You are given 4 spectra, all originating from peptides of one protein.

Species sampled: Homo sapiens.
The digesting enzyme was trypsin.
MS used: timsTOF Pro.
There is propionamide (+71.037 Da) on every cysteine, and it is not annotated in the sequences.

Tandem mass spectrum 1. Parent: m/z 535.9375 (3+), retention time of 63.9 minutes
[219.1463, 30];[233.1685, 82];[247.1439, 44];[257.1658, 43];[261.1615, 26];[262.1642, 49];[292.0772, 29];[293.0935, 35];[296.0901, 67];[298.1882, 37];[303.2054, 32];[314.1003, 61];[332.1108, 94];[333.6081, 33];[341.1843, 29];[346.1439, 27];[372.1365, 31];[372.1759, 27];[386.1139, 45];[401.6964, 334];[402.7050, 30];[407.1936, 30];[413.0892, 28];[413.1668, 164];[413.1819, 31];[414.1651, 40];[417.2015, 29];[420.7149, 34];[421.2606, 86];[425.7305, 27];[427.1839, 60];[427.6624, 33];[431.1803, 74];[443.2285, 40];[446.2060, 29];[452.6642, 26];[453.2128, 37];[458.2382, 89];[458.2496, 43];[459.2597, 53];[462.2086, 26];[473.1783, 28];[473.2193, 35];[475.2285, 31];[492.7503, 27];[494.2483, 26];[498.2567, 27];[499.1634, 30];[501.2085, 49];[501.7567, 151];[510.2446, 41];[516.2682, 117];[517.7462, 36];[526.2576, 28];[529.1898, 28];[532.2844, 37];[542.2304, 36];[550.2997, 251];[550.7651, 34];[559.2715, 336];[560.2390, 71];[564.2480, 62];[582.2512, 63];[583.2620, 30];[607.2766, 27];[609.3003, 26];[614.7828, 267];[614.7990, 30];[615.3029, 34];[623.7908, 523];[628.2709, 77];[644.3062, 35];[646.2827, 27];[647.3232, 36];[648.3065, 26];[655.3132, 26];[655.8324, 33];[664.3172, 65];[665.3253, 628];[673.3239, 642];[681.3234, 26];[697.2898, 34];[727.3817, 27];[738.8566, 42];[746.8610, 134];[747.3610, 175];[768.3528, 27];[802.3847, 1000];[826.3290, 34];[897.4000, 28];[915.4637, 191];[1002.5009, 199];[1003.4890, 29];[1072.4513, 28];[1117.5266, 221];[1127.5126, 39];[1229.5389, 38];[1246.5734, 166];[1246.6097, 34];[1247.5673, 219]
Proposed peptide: LFVEDSIHDEFVR (prob. 99%)
Peak assignments:
233.1685,a2
247.1439,internal FV
261.1615,b2
314.1003,internal EDS-18
332.1108,internal EDS
401.6964,y6^2+
421.2606,y3
431.1803,internal VEDS
453.2128,internal DSIH
458.2382,y7^2+
492.7503,y8-18^2+
501.7567,y8^2+
532.2844,y4-18
550.2997,y4
559.2715,y9^2+
614.7828,y10-18^2+
623.7908,y10^2+
647.3232,y5-18
648.3065,y5-17
664.3172,y11-18^2+
665.3253,y5
673.3239,y11^2+
746.8610,y12^2+
747.3610,y12^2+ isotope
802.3847,y6
915.4637,y7
1002.5009,y8
1117.5266,y9
1229.5389,y10-17
1246.5734,y10
1247.5673,y10 isotope

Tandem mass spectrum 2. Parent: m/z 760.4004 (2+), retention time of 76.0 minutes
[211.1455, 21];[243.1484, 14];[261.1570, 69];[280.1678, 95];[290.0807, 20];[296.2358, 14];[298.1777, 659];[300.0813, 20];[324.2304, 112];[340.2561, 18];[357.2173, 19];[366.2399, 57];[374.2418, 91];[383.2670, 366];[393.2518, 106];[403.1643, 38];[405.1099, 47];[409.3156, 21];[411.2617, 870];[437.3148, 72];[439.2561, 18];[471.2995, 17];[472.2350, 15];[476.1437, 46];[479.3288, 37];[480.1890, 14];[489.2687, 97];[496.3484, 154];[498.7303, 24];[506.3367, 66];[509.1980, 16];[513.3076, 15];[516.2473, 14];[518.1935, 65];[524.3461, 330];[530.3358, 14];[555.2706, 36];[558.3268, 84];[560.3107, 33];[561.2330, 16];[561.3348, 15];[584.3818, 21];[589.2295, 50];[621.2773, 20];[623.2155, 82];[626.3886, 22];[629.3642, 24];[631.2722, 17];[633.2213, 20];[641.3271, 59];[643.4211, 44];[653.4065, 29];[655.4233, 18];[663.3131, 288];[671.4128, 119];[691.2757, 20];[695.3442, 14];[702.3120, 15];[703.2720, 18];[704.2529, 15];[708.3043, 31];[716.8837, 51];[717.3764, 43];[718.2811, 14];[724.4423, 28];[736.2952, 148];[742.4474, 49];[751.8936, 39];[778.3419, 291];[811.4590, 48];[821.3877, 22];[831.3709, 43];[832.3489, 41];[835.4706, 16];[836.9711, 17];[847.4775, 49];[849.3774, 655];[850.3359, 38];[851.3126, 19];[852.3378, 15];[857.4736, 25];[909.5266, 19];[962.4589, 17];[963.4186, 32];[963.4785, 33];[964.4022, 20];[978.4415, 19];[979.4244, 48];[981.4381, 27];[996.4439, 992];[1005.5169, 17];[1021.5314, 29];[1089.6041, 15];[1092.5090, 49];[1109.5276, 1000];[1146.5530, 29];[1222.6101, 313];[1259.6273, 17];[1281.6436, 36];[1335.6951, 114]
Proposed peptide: SPLIIFADCDLNK (prob. 99%)
Peak assignments:
211.1455,internal PL
261.1570,y2
280.1678,b3-18
290.0807,internal DC
298.1777,b3
324.2304,internal PLI
357.2173,y3-17
374.2418,y3
383.2670,a4
393.2518,b4-18
403.1643,internal CDL
405.1099,internal DCD
411.2617,b4
437.3148,internal PLII
472.2350,y4-17
476.1437,internal ADCD
489.2687,y4
496.3484,a5
498.7303,y8^2+
506.3367,b5-18
518.1935,internal DCDL
524.3461,b5
555.2706,y9^2+
584.3818,internal PLIIF
643.4211,a6
653.4065,b6-18
655.4233,internal PLIIFA
663.3131,y5
671.4128,b6
716.8837,y12^2+
724.4423,b7-18
742.4474,b7
751.8936,precursor-17^2+
778.3419,y6
831.3709,y7-18
832.3489,y7-17
849.3774,y7
857.4736,b8
978.4415,y8-18
979.4244,y8-17
996.4439,y8
1092.5090,y9-17
1109.5276,y9
1146.5530,b10
1222.6101,y10
1259.6273,b11
1335.6951,y11

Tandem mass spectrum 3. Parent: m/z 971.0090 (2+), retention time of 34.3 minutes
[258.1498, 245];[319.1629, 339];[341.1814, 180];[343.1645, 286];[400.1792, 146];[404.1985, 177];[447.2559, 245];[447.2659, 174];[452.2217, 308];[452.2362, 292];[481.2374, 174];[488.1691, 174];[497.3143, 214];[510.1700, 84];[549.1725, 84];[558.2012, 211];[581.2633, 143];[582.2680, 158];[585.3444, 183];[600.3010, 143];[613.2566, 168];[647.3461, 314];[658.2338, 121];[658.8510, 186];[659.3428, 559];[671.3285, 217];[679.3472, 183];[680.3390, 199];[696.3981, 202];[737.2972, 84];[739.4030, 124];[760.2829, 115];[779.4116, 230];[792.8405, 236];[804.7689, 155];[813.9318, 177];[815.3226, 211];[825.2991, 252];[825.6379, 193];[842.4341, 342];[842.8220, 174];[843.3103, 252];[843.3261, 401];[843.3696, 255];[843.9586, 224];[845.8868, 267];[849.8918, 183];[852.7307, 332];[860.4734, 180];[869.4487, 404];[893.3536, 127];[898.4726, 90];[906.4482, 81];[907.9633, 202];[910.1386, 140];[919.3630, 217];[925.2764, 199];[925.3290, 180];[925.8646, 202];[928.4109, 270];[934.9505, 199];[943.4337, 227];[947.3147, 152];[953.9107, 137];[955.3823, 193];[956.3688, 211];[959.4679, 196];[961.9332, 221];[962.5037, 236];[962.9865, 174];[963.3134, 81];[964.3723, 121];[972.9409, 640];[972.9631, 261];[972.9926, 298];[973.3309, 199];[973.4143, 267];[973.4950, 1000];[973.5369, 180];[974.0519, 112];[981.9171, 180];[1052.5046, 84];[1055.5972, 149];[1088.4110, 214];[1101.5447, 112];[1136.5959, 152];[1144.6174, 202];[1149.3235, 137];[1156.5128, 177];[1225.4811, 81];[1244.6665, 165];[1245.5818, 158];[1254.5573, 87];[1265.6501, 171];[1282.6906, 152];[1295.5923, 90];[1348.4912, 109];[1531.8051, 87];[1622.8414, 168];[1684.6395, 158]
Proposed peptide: KEGHEVVGVFTVPDKDGK (prob. 99%)
Peak assignments:
258.1498,b2
319.1629,y3
341.1814,internal PDK
447.2559,y4
447.2659,internal VFTV
452.2217,b4
581.2633,b5
659.3428,y6
680.3390,b6
779.4116,b7
813.9318,y15^2+
842.4341,y16^2+
869.4487,b16^2+
962.5037,precursor-17^2+
1144.6174,y11-18
1244.6665,y12-17
1265.6501,b12-17
1282.6906,b12
1622.8414,b15

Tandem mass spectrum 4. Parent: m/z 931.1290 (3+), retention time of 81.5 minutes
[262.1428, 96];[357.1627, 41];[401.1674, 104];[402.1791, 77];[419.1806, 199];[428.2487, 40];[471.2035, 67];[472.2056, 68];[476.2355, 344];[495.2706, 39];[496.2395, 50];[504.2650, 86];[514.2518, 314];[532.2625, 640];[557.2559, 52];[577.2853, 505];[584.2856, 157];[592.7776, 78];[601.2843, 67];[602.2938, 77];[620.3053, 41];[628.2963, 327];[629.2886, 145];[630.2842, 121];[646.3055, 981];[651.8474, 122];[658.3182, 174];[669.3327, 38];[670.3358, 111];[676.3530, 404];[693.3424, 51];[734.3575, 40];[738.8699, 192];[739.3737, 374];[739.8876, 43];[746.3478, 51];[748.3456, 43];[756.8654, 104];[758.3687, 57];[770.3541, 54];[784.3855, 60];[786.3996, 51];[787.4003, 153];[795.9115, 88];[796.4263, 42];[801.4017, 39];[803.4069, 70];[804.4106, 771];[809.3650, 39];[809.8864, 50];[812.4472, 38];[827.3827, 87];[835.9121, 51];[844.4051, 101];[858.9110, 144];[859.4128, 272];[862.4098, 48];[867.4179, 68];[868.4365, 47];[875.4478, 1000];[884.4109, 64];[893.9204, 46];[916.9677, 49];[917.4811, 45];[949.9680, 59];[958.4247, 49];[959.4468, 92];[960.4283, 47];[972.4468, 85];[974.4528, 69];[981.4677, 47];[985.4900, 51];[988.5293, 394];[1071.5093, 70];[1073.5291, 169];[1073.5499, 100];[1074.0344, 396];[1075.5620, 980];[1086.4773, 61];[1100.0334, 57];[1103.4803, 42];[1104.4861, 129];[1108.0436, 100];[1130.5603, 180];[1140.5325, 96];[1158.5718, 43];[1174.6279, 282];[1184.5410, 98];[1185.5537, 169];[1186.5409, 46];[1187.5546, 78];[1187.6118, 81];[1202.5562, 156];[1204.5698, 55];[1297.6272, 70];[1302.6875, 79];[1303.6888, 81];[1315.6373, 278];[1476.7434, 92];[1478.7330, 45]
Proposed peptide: TSETINPTDGSVICQVSLAQVTDVDK (prob. 99%)
Peak assignments:
262.1428,y2
401.1674,b4-18
402.1791,internal CQV
419.1806,b4
428.2487,internal QVSL
476.2355,y4
504.2650,a5
514.2518,b5-18
532.2625,b5
557.2559,internal PTDGSV
577.2853,y5
628.2963,b6-18
629.2886,b6-17
646.3055,b6
651.8474,y12^2+
676.3530,y6
738.8699,y13^2+
786.3996,y7-18
804.4106,y7
827.3827,b8-17
844.4051,b8
868.4365,y24^3+
875.4478,y8
916.9677,y17^2+
959.4468,b9
988.5293,y9
1073.5291,y20^2+
1074.0344,y20^2+ isotope
1075.5620,y10
1103.4803,b11
1130.5603,y21^2+
1174.6279,y11
1184.5410,b12-18
1202.5562,b12
1297.6272,b13-18
1302.6875,y12
1303.6888,y12 isotope
1315.6373,b13
1476.7434,y13

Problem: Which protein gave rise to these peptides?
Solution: Cytosolic 10-formyltetrahydrofolate dehydrogenase (ALDH1L1, O75891).

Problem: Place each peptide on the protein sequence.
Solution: KEGHEVVGVFTVPDKDGK (21-38), TSETINPTDGSVICQVSLAQVTDVDK (438-463), SPLIIFADCDLNK (678-690), LFVEDSIHDEFVR (713-725).

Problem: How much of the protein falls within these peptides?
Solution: 70 of its 902 residues (8%).